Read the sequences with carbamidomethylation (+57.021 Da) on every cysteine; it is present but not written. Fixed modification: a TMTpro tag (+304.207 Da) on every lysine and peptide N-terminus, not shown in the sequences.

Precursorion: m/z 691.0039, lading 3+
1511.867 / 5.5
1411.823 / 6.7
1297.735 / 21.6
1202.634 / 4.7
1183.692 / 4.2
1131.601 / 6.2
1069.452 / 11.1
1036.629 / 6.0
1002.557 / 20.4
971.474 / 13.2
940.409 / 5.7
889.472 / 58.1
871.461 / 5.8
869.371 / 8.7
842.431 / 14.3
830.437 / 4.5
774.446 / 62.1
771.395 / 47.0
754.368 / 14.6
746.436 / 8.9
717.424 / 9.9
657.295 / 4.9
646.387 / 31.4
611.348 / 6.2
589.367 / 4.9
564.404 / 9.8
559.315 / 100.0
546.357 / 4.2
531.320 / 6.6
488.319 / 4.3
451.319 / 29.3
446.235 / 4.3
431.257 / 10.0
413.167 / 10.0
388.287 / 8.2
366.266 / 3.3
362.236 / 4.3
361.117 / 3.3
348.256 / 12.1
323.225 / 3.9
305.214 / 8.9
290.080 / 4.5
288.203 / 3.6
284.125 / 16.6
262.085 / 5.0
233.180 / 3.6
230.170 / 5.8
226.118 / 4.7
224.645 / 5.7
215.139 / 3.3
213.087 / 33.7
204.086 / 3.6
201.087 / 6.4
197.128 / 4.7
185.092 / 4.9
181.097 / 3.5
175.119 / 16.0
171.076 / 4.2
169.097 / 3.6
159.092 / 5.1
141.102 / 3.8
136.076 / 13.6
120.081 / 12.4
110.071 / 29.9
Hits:
#1 GS[Phospho]QPDAELDGAGTSLLR - 99%
Precursor error: -2.7 ppm
Explained intensity: 66%
Backbone bonds with an ion: 13 of 16
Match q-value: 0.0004
Protein match: Proline-rich transmembrane protein 3 (Prrt3, D3ZWQ0)
Position in protein: 849-865
Observed mass: 2069.990 Da
Order not shown by the fragments: S2-Q3, P4-D5, S14-L15
Annotation: y1 at 175.119, internal PD-CO at 185.092, internal AE at 201.087, internal PD at 213.087, internal QP at 226.118, internal PDA at 284.125, y2 at 288.203, whole tag at 305.214, b1 at 362.236, internal PDAE at 413.167, b2-H3PO4 at 431.257, y4 at 488.319, b3-H3PO4 at 559.315, y5 at 589.367, y6 at 646.387, b3 at 657.295, y7 at 717.424, b5-H3PO4 at 771.395, y8 at 774.446, b6-H3PO4 at 842.431, b5 at 869.371, y9-H2O at 871.461, y9 at 889.472, b6 at 940.409, b7-H3PO4 at 971.474, y10 at 1002.557, b7 at 1069.452, y11 at 1131.601, y12 at 1202.634

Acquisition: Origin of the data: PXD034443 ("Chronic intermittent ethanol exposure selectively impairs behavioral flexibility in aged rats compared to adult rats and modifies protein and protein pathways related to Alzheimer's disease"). Species sampled: Rattus norvegicus. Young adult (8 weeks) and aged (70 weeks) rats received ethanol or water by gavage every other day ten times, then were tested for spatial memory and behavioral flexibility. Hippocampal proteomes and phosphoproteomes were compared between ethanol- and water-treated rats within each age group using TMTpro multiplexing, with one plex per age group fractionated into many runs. The sample: material: hippocampus; time: aged (70 weeks old at start); extract: phosphopeptide enrichment; tmt mix: ethanol gavage and water gavage rats; fraction: 4. The peptides result from digestion with trypsin. What were the spectra measured on? Q Exactive HF.